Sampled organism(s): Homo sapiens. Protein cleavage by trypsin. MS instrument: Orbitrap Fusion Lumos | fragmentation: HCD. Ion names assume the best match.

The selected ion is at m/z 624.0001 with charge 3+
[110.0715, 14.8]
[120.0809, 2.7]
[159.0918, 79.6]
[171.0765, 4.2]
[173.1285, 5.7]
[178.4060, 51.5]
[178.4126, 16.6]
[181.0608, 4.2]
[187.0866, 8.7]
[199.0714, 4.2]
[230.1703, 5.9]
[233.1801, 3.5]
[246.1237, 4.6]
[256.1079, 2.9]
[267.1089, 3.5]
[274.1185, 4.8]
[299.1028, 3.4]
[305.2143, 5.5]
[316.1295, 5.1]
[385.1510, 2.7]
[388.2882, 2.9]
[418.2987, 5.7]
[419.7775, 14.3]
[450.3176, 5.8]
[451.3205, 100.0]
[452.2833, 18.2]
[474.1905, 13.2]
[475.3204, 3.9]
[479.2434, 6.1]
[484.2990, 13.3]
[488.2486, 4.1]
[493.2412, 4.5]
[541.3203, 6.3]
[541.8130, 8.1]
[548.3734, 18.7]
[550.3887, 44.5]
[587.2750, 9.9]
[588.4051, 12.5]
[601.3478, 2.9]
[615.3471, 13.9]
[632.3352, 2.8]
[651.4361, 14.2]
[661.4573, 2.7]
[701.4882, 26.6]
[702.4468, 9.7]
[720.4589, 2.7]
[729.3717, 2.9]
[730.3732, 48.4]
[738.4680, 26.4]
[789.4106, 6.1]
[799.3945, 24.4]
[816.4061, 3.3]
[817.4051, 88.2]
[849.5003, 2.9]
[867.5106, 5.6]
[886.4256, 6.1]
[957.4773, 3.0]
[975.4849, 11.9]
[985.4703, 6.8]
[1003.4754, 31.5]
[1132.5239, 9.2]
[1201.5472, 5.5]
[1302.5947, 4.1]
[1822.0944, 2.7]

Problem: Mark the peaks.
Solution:
ion	m/z
imm(F)	120.08
imm(W)	159.09
internal SW-CO	246.12
internal SW-H2O	256.11
internal SW	274.12
intact tag	305.21
internal WE	316.13
y1+	451.32
b1+	452.28
y2+	550.39
b2+	615.35
y3+	651.44
y4-H2O+	720.46
b3+	730.37
y4+	738.47
a4+	789.41
b4-H2O+	799.39
b4+	817.41
y5-H2O+	849.50
y5+	867.51
a5+	975.48
b5-H2O+	985.47
b5+	1003.48
b6+	1132.52
b7-H2O+	1201.55
b8-H2O+	1302.59

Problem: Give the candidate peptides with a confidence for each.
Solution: [+304.2071]-FYDSWESTVK[+304.2071]
Confidence: near certain, 99%
Alternatives: none close

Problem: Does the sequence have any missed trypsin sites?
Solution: No missed sites.

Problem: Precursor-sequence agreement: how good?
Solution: Against the calculated m/z of 624.0008, the error is -1.1 ppm.